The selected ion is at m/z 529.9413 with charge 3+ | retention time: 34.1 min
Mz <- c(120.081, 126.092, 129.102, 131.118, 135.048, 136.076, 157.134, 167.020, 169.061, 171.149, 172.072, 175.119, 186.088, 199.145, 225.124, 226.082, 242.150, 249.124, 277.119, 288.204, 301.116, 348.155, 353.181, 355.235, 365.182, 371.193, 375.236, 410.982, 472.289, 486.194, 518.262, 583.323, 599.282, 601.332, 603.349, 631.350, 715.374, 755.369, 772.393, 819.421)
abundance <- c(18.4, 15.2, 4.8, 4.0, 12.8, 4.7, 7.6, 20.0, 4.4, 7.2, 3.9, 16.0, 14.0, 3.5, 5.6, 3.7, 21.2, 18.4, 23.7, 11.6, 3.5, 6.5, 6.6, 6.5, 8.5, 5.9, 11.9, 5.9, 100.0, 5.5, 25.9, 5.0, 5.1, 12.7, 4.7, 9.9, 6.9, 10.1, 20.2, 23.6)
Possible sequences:
  [+42.0106]-FEAKIGQGNEPSIR | 80%
  FEAK[+42.0106]IGQGNEPSIR | 20%
From protein: Alpha/beta-tubulin-N-acetyltransferase 9 (NAT9, Q9BTE0) | Location: 141-154
Identified fragments (top candidate):
- 120.081: Imm-F
- 172.072: internal-GN
- 175.119: y1
- 186.088: internal-GQ
- 288.204: y2
- 301.116: b2-H2O
- 375.236: y3
- 472.289: y4
- 518.262: b4
- 583.323: y5-H2O
- 601.332: y5
- 603.349: a5
- 631.350: b5
- 715.374: y6
- 755.369: y7-NH3
- 772.393: y7

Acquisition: Source organism: Homo sapiens. Proteins were proteolysed with trypsin. The method of fragmentation was HCD.